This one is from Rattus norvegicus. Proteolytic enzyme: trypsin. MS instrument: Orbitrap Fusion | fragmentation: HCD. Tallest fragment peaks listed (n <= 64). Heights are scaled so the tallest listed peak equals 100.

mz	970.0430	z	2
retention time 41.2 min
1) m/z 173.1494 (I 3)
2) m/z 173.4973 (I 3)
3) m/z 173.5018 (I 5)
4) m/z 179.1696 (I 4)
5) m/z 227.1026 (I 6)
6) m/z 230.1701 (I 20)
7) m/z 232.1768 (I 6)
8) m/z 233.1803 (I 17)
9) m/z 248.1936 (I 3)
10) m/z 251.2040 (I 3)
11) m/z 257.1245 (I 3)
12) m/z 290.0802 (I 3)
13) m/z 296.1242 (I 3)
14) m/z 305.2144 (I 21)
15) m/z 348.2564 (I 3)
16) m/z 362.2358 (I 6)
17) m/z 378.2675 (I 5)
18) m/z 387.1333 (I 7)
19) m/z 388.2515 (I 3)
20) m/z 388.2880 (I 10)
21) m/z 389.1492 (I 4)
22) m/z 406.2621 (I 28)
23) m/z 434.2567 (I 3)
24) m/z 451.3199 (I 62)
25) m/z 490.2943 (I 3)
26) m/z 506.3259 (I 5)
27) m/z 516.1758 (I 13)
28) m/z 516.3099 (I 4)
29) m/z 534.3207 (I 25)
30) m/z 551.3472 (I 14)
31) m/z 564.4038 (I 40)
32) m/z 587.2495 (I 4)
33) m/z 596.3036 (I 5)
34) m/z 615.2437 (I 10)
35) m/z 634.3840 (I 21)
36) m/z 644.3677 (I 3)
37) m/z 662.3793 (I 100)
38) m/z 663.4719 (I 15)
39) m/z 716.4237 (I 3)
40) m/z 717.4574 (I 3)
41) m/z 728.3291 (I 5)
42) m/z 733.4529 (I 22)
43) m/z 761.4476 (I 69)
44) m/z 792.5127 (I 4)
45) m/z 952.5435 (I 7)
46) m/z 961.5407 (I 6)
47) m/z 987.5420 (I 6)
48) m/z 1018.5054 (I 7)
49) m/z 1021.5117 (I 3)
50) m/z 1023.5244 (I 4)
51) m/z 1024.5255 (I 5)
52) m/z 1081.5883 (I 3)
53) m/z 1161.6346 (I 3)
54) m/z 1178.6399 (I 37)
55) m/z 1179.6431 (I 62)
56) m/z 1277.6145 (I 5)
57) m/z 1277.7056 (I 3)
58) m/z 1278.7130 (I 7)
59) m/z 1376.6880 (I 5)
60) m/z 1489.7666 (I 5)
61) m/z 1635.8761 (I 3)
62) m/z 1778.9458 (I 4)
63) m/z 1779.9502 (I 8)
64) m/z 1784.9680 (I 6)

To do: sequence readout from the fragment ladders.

With a charge of 2+, the precursor at m/z 970.0430 amounts to 1938.071 Da as a neutral molecule.

Start at 19.018 (water plus a proton) and follow the y series from the C-terminus:
y1 451.3199: +432.3021 = K(+304.21)
y2 564.4038: +113.0839 = L/I
y3 663.4719: +99.0681 = V
y4 792.5127: +129.0408 = E
y5 952.5435: +160.0308 = C(+57.02)
y6 1081.5883: +129.0448 = E
y7 1178.6399: +97.0516 = P
y8 1277.7056: +99.0657 = V
Step from the final y ion to the whole peptide (MH+): 661.37 = a stretch of undetermined residues

b series read N-terminus first; origin at a proton (1.007):
b1 406.2621: +405.2548 = T with the terminal +304.21
b2 534.3207: +128.0586 = Q
b3 662.3793: +128.0586 = Q
b4 761.4476: +99.0683 = V
b6 987.5420: +226.0944 = a gap (could be E + P, in either order)

The peptide assignment is (tmtpro)-TQQVPEC(cam)EVLK(tmtpro), for which the calculated mass is 1938.074 Da. Telling L from I takes more than these masses.

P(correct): 99%
Fragment annotation:
227.1026	int. PE
257.1245	int. QQ
290.0802	int. EC(cam)
305.2144	whole tag
378.2675	a1
387.1333	int. PEC(cam)
389.1492	int. C(cam)EV
406.2621	b1
451.3199	y1
506.3259	a2
516.1758	int. PEC(cam)E
516.3099	b2-H2O
534.3207	b2
564.4038	y2
615.2437	int. PEC(cam)EV
634.3840	a3
644.3677	b3-H2O
662.3793	b3
663.4719	y3
728.3291	int. PEC(cam)EVL
733.4529	a4
761.4476	b4
792.5127	y4
952.5435	y5
987.5420	b6
1081.5883	y6
1178.6399	y7
1277.7056	y8